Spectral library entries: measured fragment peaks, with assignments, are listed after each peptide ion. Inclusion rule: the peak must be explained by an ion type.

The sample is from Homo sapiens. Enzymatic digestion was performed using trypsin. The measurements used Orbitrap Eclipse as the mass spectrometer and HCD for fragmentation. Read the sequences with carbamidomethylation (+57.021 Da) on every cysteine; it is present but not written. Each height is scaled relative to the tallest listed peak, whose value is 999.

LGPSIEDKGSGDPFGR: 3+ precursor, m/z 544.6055
185.092 : 132 int(PS)
476.263 : 999 y4
487.906 : 817 y14^3
488.240 : 966 y14^3 13C
518.250 : 125 y10^2
574.266 : 116 y5-NH3
582.770 : 282 y11^2
639.313 : 455 y12^2
682.827 : 564 y13^2
731.353 : 185 y14^2
759.865 : 475 y15^2
760.370 : 511 y15^2 13C
792.367 : 417 y8
Probability: 99%